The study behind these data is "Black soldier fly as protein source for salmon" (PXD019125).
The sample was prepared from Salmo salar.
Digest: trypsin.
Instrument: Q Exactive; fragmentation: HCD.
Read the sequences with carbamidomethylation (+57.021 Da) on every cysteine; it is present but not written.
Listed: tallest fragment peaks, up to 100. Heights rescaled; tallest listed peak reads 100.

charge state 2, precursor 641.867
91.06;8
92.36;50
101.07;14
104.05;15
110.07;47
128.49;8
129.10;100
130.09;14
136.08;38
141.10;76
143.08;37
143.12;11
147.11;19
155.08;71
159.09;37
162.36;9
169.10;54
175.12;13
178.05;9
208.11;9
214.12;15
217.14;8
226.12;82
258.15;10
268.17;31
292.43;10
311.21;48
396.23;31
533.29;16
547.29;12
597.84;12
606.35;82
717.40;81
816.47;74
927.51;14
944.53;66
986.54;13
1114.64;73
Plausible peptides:
1) APGLQVWRVEK 99%
Elemental formula: C59H95N17O15 | Theoretical neutral mass: 1281.7194 Da | Matched intensity: 72% | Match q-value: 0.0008
Annotated peaks: 147.11: y1, 717.40: y5, 816.47: y6, 944.53: y7, 1114.64: y9, 606.35: y10^2, 169.10: b2, 226.12: b3, 129.10: y1-H2O, 130.09: y1-NH3, 258.15: y2-H2O, 927.51: y7-NH3, 597.84: y10-NH3^2, 208.11: b3-H2O, 141.10: a2, 155.08: int PG, 268.17: int PGL, 396.23: int PGLQ, 101.07: immonium Q, 159.09: immonium W